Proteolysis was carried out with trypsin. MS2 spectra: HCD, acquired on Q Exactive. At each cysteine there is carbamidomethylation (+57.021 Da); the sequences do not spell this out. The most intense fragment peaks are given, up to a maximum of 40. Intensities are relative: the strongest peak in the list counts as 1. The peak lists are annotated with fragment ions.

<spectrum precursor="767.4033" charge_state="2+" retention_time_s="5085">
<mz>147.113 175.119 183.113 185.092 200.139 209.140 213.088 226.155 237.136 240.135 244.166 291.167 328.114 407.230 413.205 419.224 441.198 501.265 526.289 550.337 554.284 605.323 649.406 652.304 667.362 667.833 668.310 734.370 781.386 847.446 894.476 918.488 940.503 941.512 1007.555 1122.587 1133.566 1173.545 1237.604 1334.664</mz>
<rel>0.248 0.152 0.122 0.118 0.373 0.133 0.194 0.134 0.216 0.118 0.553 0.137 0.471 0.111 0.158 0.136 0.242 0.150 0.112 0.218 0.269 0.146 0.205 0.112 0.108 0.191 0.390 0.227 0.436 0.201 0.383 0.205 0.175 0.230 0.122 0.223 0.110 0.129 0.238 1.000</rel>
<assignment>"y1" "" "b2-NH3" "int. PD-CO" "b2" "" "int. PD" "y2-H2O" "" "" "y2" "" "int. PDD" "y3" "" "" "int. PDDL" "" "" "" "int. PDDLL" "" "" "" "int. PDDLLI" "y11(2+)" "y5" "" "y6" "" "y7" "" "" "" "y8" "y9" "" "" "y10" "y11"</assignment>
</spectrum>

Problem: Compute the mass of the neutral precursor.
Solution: Mass (neutral) 1532.792 Da, computed as (m/z − 1.00728) × 2.

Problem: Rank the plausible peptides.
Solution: AKPDDLLICTYPK (confident, 99%)

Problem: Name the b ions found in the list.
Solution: b2.

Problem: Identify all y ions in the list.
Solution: y1, y2, y3, y5, y6, y7, y8, y9, y10 and y11.

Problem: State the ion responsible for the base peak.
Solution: What appears at m/z 1334.664 is y11, namely the last 11 residues (PDDLLICTYPK), charge 1+.